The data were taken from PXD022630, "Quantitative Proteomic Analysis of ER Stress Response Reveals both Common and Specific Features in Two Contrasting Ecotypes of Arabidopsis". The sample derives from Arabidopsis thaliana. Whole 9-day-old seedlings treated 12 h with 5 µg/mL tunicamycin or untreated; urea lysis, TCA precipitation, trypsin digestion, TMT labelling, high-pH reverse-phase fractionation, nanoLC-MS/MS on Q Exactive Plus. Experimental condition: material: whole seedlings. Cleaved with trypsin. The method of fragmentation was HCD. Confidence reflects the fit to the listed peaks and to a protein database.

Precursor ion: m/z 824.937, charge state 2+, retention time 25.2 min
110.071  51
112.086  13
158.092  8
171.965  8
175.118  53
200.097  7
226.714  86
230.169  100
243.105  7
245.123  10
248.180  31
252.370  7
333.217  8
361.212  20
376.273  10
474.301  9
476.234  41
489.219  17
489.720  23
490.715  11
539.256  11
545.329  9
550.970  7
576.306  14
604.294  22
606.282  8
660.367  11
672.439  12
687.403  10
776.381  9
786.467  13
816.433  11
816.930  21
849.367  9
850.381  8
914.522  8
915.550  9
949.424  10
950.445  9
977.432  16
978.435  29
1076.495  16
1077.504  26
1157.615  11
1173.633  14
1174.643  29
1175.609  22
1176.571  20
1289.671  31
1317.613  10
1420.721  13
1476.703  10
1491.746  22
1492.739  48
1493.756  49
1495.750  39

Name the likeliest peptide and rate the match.
(+229.16)-MDQMNQVVIVSR
ID confidence: confident
Runners-up: none

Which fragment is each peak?
230.169: cleaved tag, 175.118: y1, 476.234: b2, 604.294: b3, 816.930: parent-NH3++ M+1, 361.212: b1, 977.432: b6, 1076.495: b7, 1173.633: y10, 576.306: a3, 112.086: imm. R-NH3, 672.439: y6, 816.433: parent-NH3++, 245.123: y2-NH3, 849.367: b5, 474.301: y4, 850.381: b5 M+1, 914.522: y8, 333.217: a1, 158.092: y1-NH3

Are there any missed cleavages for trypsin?
It has none.